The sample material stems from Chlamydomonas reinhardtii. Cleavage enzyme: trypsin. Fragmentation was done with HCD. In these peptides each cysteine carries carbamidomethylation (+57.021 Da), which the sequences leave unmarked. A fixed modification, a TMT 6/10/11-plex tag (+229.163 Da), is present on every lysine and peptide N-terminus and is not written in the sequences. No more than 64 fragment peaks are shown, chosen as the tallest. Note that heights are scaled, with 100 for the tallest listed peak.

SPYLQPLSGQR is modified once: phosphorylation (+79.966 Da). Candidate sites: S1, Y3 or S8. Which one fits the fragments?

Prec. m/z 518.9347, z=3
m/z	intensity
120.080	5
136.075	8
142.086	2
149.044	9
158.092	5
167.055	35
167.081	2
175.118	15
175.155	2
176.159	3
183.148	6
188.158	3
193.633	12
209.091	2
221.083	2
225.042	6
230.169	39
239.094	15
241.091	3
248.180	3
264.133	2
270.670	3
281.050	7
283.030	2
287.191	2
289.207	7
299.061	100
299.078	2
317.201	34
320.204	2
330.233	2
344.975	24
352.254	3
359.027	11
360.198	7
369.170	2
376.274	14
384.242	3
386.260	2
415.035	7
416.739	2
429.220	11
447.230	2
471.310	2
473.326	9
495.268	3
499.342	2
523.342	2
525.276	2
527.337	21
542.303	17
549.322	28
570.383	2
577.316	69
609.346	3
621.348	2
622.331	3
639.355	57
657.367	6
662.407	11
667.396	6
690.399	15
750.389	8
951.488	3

Assigned site S8: SPYLQPLS[Phospho]GQR. For y6^2 at 369.170, b3 at 577.316 and b4 at 690.399, S8 gives a match and placement on Y3 gives none. b1 at 317.201, b3 at 577.316 and b4 at 690.399 can be matched with the modification on S8, but not with it on S1.

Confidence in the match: 99%
Peak identities: 175.118 [y1], 360.198 [y3], 369.170 [y6^2], 317.201 [b1], 577.316 [b3], 690.399 [b4], 158.092 [y1-NH3], 429.220 [y4-H3PO4], 542.303 [y5-H3PO4], 639.355 [y6-H3PO4], 289.207 [a1], 386.260 [a2], 549.322 [a3], 662.407 [a4], 136.075 [imm(Y)], 230.169 [intact tag]